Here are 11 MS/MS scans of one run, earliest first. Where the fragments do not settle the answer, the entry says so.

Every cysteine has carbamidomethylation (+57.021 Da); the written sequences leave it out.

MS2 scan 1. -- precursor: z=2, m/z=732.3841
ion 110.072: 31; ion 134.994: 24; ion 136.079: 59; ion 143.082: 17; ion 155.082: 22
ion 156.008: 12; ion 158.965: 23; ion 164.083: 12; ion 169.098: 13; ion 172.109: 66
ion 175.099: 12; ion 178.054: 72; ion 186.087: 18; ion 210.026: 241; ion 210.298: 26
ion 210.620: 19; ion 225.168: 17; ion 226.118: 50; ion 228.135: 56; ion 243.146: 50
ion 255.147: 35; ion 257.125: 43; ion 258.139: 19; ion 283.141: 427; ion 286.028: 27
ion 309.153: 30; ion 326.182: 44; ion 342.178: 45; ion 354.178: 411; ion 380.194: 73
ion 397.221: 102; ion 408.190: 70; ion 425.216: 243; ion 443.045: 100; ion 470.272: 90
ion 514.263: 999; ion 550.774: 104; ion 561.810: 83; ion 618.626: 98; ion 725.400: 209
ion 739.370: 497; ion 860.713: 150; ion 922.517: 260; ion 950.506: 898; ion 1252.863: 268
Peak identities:
514.263,y6
739.370,y9 +PGA
228.135,b2 +IN
342.178,b3 +N
470.272,b4 +K
725.400,b7 +SPA
950.506,b10 +PGA
143.082,y2-H2O
922.517,a10
155.082,internal-PG
169.098,internal-PA
186.087,internal-GQ
226.118,internal-APG
243.146,internal-NK
257.125,internal-GQA
283.141,internal-PGQ
354.178,internal-APGQ
380.194,internal-PGAPG
425.216,internal-PGQAA
Proposed peptide: INNKSPAPGAPGQAAA - 90%
Modifications: none; Intensity explained: 72%; Taxon: Chlamydomonas reinhardtii; Precursor neutral mass: 1462.754 Da

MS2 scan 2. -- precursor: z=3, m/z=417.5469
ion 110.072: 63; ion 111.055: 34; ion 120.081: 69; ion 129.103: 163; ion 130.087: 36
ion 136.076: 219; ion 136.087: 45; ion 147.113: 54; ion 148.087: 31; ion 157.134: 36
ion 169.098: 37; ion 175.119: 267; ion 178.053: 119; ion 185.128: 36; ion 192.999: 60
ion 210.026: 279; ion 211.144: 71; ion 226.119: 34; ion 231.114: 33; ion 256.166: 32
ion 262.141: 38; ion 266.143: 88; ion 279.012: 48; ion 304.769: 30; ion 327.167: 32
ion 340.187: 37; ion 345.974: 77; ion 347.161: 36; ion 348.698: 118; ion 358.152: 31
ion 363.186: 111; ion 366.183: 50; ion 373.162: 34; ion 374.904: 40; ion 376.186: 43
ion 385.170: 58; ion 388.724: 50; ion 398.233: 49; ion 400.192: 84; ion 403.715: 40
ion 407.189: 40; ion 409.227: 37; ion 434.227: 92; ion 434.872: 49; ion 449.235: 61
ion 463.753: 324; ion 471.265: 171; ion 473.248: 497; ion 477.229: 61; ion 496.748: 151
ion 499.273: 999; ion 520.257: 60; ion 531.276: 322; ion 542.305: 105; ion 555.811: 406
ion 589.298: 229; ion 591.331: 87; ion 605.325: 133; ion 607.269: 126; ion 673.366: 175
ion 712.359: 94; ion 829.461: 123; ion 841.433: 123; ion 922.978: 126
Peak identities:
147.113,y1 +K
262.141,y2 +D
363.186,y3 +T
434.227,y4 +A
531.276,y5 +P
266.143,y5++
605.325,b5
129.103,y1-H2O
130.087,y1-NH3
340.187,b3-NH3
120.081,immonium F
Proposed peptide: IKDFTDPATDK - 90%
Modifications: none; Intensity explained: 15%; Taxon: Chlamydomonas reinhardtii; Precursor neutral mass: 1249.619 Da

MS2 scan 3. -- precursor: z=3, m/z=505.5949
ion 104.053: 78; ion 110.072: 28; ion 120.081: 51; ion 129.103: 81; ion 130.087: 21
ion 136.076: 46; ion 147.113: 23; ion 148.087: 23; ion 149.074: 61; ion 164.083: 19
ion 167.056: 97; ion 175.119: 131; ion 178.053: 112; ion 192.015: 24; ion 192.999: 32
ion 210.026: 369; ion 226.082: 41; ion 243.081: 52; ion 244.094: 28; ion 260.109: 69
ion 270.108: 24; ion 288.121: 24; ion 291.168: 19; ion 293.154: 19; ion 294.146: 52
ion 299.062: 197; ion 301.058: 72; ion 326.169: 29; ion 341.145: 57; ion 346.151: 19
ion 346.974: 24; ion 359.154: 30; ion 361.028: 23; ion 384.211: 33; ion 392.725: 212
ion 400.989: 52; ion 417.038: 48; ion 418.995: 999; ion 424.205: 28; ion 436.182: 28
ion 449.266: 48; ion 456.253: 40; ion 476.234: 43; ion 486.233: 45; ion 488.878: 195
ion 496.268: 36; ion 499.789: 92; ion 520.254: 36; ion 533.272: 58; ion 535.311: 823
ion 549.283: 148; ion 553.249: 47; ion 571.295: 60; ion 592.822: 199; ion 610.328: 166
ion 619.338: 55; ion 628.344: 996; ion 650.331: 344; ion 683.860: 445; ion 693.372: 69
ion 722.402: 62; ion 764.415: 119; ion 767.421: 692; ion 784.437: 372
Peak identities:
175.119,y1 +R
784.437,y6
392.725,y6++
449.266,y7++ +L
499.789,y8++ +T
535.311,y9++ +A
592.822,y10++ +D
628.344,y11++ +A
260.109,b2 +MQ
571.295,y4-NH3
767.421,y6-NH3
384.211,y6-NH3++
619.338,y11-H2O++
683.860,y12-NH3++
243.081,b2-NH3
270.108,internal-DAT-H2O
288.121,internal-DAT
326.169,internal-PVE
359.154,internal-ADAT
610.328,internal-PVEQR
104.053,immonium M
Proposed peptide: MQADATLPVEQRR - 99%
Modifications: none; Intensity explained: 54%; Taxon: Chlamydomonas reinhardtii; Precursor neutral mass: 1513.763 Da

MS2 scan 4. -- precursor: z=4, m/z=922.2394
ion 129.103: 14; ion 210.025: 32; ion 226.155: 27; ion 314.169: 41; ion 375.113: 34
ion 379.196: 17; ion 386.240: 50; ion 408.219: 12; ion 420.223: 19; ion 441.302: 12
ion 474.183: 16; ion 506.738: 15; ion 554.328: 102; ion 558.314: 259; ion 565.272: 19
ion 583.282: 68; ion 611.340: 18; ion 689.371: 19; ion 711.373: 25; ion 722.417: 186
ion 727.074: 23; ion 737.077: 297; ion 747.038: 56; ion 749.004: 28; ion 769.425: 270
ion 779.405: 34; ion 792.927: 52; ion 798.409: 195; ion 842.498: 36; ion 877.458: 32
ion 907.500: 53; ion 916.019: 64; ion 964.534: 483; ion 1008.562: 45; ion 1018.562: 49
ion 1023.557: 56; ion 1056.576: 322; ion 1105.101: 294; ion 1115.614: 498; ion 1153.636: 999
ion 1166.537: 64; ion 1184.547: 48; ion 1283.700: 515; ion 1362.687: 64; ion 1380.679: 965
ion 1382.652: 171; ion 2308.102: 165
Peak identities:
386.240,y4
554.328,y6 +PA
722.417,y8 +PA
1018.562,y11 +PAQ
1115.614,y12 +P
558.314,y12++
1283.700,y14 +PA
916.019,y19++
964.534,y20++ +P
1056.576,y22++ +PS
1105.101,y23++ +P
737.077,y23+++
1153.636,y24++ +P
769.425,y24+++
375.113,b4
474.183,b5 +V
506.738,b10++
1184.547,b12 +AT
1380.679,b14 +PV
129.103,y1-H2O
907.500,y19-NH3++
1166.537,b12-H2O
1362.687,b14-H2O
226.155,internal-KP
379.196,internal-PPPS
420.223,internal-PPPQ
583.282,internal-PGQQAT
Proposed peptide: DSGDVKPGQQATPVPPPSPPPQPKPAPPAQPAPAPAAK - 90%
Modifications: none; Intensity explained: 84%; Taxon: Chlamydomonas reinhardtii; Precursor neutral mass: 3684.928 Da

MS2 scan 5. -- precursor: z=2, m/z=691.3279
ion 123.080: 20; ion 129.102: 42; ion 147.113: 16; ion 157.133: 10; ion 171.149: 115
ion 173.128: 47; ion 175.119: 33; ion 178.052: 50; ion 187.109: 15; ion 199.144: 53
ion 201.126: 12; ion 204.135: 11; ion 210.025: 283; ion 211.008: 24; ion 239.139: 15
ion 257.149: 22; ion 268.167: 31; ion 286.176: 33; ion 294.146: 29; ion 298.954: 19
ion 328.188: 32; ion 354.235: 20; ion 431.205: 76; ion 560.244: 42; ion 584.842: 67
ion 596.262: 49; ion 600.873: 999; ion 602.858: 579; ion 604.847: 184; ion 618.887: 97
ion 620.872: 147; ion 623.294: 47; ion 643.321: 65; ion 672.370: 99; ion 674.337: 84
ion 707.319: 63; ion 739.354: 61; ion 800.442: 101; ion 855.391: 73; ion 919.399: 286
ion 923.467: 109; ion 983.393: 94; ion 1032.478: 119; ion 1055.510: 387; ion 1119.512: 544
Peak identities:
147.113,y1 +K
294.146,y2 +M[+15.9949]
431.205,y3 +H
560.244,y4 +E
707.319,y5 +F
983.393,y7 +EM[+15.9949]
199.144,b2 +VV
286.176,b3 +S
129.102,y1-H2O
643.321,y5-CH4SO
919.399,y7-CH4SO
1032.478,y8-CH4SO
1119.512,y9-CH4SO
268.167,b3-H2O
171.149,a2
Proposed peptide: VVSIEM[+15.9949]FEHM[+15.9949]K - 90%
Modifications: oxidation on M6 and oxidation on M10; Intensity explained: 30%; Taxon: Chlamydomonas reinhardtii; Precursor neutral mass: 1380.641 Da

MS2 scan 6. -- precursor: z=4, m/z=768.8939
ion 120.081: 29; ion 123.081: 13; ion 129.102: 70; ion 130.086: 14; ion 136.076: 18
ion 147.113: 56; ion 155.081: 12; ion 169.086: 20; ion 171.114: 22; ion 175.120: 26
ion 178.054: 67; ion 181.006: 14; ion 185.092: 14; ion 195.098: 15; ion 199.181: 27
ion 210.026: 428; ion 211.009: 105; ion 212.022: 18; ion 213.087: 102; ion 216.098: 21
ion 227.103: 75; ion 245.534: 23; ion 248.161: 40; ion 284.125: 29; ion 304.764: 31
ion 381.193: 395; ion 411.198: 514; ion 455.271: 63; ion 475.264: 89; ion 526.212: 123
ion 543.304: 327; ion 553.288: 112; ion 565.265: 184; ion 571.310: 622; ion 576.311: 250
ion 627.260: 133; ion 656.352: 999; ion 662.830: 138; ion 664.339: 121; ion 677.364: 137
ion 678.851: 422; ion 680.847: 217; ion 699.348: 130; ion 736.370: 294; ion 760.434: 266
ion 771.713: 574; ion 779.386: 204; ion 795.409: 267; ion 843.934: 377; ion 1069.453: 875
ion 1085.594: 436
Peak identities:
147.113,y1 +K
248.161,y2 +T
571.310,y5 +PPE
795.409,y14++
843.934,y15++ +P
771.713,y21+++
760.434,b7
129.102,y1-H2O
130.086,y1-NH3
553.288,y5-H2O
526.212,internal-PPDTD
627.260,internal-PPDTDT
120.081,immonium F
Proposed peptide: VKVSFAQPPDTDTPGFVEENKSKPPETK - 60%
Precursor neutral mass: 3071.546 Da

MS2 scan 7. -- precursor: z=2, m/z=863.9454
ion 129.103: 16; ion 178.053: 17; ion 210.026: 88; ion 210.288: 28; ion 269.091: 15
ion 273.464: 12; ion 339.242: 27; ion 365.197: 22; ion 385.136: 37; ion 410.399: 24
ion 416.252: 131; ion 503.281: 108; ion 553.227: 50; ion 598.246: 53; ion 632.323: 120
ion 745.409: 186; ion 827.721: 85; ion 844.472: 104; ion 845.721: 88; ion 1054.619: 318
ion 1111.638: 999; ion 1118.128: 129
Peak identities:
416.252,y4
503.281,y5 +S
632.323,y6 +E
745.409,y7 +I
844.472,y8 +V
1054.619,y10 +PL
1111.638,y11 +G
129.103,y1-H2O
385.136,b4-H2O
598.246,b6-H2O
Proposed peptide: ETGDNVGPLVIESPTAK - 90%
Modifications: none; Intensity explained: 78%; Taxon: Chlamydomonas reinhardtii; Precursor neutral mass: 1725.876 Da

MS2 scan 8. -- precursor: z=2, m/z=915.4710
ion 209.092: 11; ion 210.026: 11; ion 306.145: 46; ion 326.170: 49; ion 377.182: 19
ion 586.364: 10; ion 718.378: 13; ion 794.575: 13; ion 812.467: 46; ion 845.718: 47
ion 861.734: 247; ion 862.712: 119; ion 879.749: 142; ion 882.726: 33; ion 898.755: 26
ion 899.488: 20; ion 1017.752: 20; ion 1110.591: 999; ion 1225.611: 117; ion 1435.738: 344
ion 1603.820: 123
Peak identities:
586.364,y5
812.467,y7 +PE
899.488,y8 +S
1110.591,y10 +PN
1225.611,y11 +D
1435.738,y13 +PL
718.378,y13++
1603.820,y15 +PA
209.092,b2-H2O
306.145,b3-H2O
377.182,b4-H2O
326.170,internal-PLD
Proposed peptide: EPPAPLDPNSPEQVALR - 90%
Modifications: none; Intensity explained: 73%; Taxon: Chlamydomonas reinhardtii; Precursor neutral mass: 1828.927 Da

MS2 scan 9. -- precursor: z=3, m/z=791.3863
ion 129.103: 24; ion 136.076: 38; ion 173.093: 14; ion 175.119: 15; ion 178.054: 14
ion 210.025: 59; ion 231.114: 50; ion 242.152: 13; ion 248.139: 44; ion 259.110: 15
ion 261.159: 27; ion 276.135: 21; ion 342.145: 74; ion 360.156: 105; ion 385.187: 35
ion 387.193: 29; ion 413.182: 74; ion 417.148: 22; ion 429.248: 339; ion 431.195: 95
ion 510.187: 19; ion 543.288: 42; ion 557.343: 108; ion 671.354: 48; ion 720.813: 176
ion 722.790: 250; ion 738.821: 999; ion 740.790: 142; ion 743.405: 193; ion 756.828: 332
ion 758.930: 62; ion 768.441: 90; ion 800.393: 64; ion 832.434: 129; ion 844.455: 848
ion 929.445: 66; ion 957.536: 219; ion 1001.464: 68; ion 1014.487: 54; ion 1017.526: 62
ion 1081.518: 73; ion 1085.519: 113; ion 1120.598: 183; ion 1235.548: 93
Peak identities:
261.159,y2 +NK
429.248,y4 +PA
557.343,y5 +K
743.405,y7 +GE
844.455,y8 +T
957.536,y9 +I
1120.598,y10 +Y
276.135,b2 +QF
129.103,y1-H2O
259.110,b2-NH3
360.156,b3-NH3
431.195,b4-NH3
543.288,b5-H2O
671.354,b6-H2O
800.393,b7-H2O
929.445,b8-H2O
248.139,a2
173.093,internal-TA
242.152,internal-LQ
136.076,immonium Y
Proposed peptide: QFTALQEETGM[+15.9949]YITGEKPANK - 90%
Modifications: oxidation on M11; Intensity explained: 45%; Taxon: Chlamydomonas reinhardtii; Precursor neutral mass: 2371.137 Da

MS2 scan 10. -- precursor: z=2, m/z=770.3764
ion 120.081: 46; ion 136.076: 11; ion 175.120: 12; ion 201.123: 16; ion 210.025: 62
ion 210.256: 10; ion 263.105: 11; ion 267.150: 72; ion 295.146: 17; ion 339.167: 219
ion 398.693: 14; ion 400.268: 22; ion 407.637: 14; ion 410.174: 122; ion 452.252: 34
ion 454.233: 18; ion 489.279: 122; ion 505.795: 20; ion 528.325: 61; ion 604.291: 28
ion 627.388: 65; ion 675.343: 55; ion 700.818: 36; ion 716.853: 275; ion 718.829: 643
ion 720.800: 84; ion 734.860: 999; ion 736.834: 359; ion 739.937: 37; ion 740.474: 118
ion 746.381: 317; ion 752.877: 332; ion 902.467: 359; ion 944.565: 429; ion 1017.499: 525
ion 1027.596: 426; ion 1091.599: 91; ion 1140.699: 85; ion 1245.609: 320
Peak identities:
175.120,y1 +R
489.279,y5
675.343,y7 +AD
746.381,y8 +A
902.467,y10 +GV
1017.499,y11 +D
1245.609,y13 +DI
295.146,b2 +FF
410.174,b3 +D
267.150,a2
120.081,immonium F
Proposed peptide: FFDIDGVAADAATAR - 99%
Modifications: none; Intensity explained: 30%; Taxon: Chlamydomonas reinhardtii; Precursor neutral mass: 1538.738 Da

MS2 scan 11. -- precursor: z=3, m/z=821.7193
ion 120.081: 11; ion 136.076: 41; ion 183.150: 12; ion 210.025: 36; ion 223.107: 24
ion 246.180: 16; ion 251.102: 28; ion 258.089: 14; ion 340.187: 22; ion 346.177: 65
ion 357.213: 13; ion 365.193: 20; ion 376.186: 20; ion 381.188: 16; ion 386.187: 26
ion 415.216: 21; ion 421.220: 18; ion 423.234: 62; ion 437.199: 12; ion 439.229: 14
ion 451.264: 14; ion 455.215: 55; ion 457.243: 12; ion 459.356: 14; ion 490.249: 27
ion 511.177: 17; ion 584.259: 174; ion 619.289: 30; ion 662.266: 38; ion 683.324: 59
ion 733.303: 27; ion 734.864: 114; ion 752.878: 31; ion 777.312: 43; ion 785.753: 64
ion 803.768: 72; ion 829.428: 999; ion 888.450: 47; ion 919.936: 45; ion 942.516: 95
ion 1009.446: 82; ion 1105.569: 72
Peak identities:
246.180,y2 +VK
490.249,y4 +DE
619.289,y5 +E
829.428,y7 +PL
415.216,y7++
942.516,y8 +I
1105.569,y9 +Y
251.102,b2 +YS
357.213,y3-H2O
346.177,b3-H2O
223.107,a2
258.089,internal-PC
340.187,internal-PLE
376.186,internal-LFD
386.187,internal-PCK
455.215,internal-PLED
683.324,internal-PLEDEV
733.303,internal-PCKEM[+15.9949]A
120.081,immonium F
136.076,immonium Y
Proposed peptide: YSLFDPCKEM[+15.9949]AYIPLEDEVK - 90%
Modifications: oxidation on M10; Intensity explained: 63%; Taxon: Chlamydomonas reinhardtii; Precursor neutral mass: 2462.136 Da

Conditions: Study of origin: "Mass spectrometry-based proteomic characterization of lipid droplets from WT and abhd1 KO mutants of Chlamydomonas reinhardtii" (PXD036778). Species of origin: Chlamydomonas reinhardtii. Sample conditions: material: isolated lipid droplets; treatment: nitrogen starvation; genotype: abhd1-2 knockout. Protease: trypsin. Recorded on Q Exactive HF.